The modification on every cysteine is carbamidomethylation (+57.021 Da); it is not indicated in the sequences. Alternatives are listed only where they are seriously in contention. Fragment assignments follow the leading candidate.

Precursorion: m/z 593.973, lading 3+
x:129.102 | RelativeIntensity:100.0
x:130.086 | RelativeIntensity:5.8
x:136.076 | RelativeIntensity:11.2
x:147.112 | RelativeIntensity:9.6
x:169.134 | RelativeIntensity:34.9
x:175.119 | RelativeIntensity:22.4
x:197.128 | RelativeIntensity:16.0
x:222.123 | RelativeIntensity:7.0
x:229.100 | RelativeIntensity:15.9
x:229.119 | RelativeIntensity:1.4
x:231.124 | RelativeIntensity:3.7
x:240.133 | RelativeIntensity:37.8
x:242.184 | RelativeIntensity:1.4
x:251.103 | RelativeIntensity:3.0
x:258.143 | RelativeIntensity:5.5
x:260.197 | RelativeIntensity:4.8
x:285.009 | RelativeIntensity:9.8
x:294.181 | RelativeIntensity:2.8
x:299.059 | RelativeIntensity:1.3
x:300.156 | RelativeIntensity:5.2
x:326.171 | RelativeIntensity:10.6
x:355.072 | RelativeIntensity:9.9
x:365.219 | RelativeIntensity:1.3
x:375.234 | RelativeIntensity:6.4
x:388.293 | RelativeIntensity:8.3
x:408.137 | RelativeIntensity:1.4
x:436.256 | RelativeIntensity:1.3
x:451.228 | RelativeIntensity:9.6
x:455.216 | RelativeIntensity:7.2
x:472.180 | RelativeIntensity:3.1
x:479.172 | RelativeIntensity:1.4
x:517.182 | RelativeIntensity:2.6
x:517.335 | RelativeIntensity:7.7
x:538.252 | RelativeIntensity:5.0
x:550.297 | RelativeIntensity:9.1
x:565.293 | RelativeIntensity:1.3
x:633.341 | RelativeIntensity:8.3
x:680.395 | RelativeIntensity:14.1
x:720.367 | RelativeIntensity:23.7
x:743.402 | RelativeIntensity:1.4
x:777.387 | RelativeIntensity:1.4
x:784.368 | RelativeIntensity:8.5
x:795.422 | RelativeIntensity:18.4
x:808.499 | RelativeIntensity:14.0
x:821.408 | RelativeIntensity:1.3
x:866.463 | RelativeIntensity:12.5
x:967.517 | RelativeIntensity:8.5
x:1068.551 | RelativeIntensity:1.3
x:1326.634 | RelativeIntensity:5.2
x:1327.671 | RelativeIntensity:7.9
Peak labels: 147.112 y1, 260.197 y2, 388.293 y3, 517.335 y4, 680.395 y5, 795.422 y6, 866.463 y7, 967.517 y8, 1068.551 y9, 1326.634 y11, 258.143 b2, 129.102 y1-H2O, 130.086 y1-NH3, 242.184 y2-H2O, 240.133 b2-H2O, 436.256 b4-H2O, 565.293 b5-H2O, 326.171 int PVE, 408.137 int DYE, 455.216 int PVEE, 479.172 int ADYE, 136.076 imm. Y
Top hit: EKPVEETTADYEKLK
Assignment confidence: 99%
Elemental formula: C78H126N18O29; Calculated monoisotopic mass: 1778.8938 Da

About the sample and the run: Origin (species): Arabidopsis thaliana. Sample conditions: strain: Col-0; material: roots; treatment: naphthyl acetic acid; dose: 5 µM; time: 3 days after treatment (17 days growth); medium: 0.3x Murashige and Skoog, 1% sucrose, liquid; extract: anti-GFP co-immunoprecipitation of crosslinked microsomes. For digestion, trypsin was used. These spectra were measured on Q Exactive.